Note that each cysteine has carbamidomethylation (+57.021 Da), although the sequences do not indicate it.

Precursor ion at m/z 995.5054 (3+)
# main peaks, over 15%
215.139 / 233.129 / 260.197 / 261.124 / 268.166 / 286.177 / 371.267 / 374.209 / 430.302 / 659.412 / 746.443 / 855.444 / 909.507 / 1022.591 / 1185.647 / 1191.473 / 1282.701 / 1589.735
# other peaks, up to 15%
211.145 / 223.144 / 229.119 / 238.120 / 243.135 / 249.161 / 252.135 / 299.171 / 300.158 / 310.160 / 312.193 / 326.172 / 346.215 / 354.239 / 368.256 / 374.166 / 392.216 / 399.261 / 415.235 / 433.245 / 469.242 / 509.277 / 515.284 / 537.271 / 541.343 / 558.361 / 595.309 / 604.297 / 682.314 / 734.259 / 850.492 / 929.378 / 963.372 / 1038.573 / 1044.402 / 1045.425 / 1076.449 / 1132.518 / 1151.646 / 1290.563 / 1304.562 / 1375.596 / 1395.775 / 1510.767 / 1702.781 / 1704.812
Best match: LTAIFDSCHSGTALDLPYIYSTQGILK
Confidence: 0.99
Modified residues: only the fixed ones
Chemical formula: C135H210N32O42S
Calculated monoisotopic mass: 2983.5001 Da
Mass error: -1.9 ppm
Intensity explained: 76%
Protein: Peptidase C14 caspase domain-containing protein (SMACR_08290, A0A8S8ZJ58)
Protein positions: 266-292
Protein's organism: Sordaria macrospora
Neutral mass: 2983.494 Da
Residues whose order the peaks leave open: L1-T2, F5-S10, G11-T12, A13-D15, G24-I25, L26-K27
Assigned peaks:
- y2, 260.197
- y4, 430.302
- y5, 558.361
- y6, 659.412
- y7, 746.443
- y8, 909.507
- y9, 1022.591
- y10, 1185.647
- y11, 1282.701
- y12, 1395.775
- b2, 215.139
- b3, 286.177
- b4, 399.261
- b10, 1132.518
- b12, 1290.563
- b15, 1589.735
- y5-NH3, 541.343
- b3-H2O, 268.166
- a4, 371.267
- internal LP, 211.145
- internal LD, 229.119
- internal PY-CO, 233.129
- internal PY, 261.124
- internal QGI, 299.171
- internal ALD, 300.158
- internal DLP, 326.172
- internal STQG, 374.166
- internal LPY, 374.209
- internal TAIF, 433.245
- internal PYIY, 537.271

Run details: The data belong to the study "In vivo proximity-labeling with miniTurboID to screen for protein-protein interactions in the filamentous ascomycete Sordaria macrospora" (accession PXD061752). The sample was sourced from Sordaria macrospora. Recorded for this sample: material: mycelium, biotin affinity-enriched proteins; medium: Biomalt maize medium. The protease here was trypsin. Note that the instrument was Q Exactive HF. Processing: isotope clusters collapsed and converted to charge 1; other peaks left as measured.